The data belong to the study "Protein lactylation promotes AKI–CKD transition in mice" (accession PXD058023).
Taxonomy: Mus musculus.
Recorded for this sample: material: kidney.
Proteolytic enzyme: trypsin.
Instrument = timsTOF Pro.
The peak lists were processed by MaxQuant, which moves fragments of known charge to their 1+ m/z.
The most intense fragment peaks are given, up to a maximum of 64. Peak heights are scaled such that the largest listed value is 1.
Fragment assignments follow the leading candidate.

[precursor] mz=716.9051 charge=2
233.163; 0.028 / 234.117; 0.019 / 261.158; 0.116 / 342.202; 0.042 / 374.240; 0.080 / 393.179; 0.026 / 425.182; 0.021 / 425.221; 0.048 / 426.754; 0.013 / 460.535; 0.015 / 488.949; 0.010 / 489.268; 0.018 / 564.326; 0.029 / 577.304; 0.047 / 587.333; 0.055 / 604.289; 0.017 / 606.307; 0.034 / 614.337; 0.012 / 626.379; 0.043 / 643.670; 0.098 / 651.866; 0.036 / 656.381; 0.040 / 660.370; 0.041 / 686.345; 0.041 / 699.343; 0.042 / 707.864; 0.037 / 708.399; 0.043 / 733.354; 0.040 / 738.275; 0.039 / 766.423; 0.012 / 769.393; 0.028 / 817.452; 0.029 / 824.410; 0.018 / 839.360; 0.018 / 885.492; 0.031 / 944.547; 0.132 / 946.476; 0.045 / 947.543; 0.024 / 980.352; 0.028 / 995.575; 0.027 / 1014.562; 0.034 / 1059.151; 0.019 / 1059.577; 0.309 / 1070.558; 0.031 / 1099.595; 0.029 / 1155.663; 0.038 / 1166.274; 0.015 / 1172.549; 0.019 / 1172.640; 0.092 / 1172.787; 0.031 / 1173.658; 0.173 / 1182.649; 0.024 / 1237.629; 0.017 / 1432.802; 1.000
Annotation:
y7	944.547
y9	1172.640
y10^2	660.370
b2	261.158
b3	374.240
b4	489.268
b5	604.289
b8	1059.577
a2	233.163
precursor-NH3^2	708.399
precursor	1432.802
Top hit: LFLDDQLK[hydroxyisobutyryl]NLK
Chance of being right: 0.60
Alternative assignments: LFLDDQLKNLK[hydroxyisobutyryl], 0.30
From protein: Nesprin-2 (Syne2, Q6ZWQ0)
Protein's organism: Mus musculus
Precursor neutral mass: 1431.796 Da